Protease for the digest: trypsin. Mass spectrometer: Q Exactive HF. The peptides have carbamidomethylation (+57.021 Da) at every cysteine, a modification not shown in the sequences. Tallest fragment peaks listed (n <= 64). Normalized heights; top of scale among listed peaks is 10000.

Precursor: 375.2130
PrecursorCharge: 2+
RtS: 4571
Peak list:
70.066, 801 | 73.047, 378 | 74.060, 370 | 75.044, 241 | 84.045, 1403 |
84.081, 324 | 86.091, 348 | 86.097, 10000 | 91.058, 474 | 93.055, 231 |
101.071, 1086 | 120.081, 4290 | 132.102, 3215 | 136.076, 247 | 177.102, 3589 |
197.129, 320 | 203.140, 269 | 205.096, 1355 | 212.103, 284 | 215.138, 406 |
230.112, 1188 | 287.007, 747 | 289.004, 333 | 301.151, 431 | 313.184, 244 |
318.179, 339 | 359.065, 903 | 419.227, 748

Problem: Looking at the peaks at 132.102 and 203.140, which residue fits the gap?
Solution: It works out to 71.038, which fits alanine (A) (residue mass 71.037).

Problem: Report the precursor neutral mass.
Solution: The m/z less the proton mass (1.00728), all multiplied by 2, is 748.411 Da.

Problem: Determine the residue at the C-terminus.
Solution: Leucine or isoleucine, symbol L/I.

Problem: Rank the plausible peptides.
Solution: GFITQAI
P(correct): 0.99

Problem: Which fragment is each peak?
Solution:
86.10	imm(L/I)
120.08	imm(F)
177.10	a2
132.10	y1
84.05	imm(Q-NH3)
205.10	b2
230.11	int. TQ
101.07	imm(Q)
419.23	b4
301.15	int. TQA
215.14	int. IT
74.06	imm(T)
318.18	b3
197.13	int. IT-H2O
212.10	int. TQ-H2O
203.14	y2
313.18	y3-H2O

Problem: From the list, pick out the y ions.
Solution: y1 and y2.

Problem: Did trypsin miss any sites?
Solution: Zero.